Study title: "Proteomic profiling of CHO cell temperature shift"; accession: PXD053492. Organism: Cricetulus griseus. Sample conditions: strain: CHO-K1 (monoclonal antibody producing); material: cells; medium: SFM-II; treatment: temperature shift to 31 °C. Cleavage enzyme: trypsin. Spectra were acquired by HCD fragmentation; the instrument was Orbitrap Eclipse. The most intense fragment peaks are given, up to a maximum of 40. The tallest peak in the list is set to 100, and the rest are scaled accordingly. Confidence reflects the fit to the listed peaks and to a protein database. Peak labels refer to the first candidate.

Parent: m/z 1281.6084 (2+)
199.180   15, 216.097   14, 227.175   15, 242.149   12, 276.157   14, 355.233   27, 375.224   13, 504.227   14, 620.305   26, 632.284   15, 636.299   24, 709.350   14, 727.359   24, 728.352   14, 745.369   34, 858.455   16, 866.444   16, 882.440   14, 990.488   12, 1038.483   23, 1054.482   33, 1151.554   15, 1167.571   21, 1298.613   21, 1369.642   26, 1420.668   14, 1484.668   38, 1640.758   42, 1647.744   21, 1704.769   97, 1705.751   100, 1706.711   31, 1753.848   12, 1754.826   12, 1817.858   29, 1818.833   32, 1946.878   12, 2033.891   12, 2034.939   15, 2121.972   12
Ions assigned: 199.180 = a(2), 216.097 = internal QS, 227.175 = b(2), 242.149 = internal LQ, 276.157 = y(2), 355.233 = b(3), 375.224 = y(3), 636.299 = y(5), 727.359 = b(7)-H2O, 728.352 = b(7)-NH3, 745.369 = b(7), 858.455 = b(8), 882.440 = y(7), 990.488 = y(9)-CH4SO, 1054.482 = y(9), 1167.571 = y(10), 1298.613 = y(11), 1369.642 = y(12), 1420.668 = y(13)-CH4SO, 1484.668 = y(13), 1640.758 = y(15)-CH4SO, 1647.744 = y(14), 1704.769 = y(15), 1753.848 = y(16)-CH4SO, 1817.858 = y(16), 1946.878 = y(17), 2033.891 = y(18)
Proposed peptides:
- ILQSSSEIGYDAMLGDFVNM(+15.99)VEK [95%]
PTMs: oxidation on M20
Mass error: -0.3 ppm
Explained intensity: 66%
Backbone bonds with an ion: 16 of 22
Precursor neutral mass: 2561.202 Da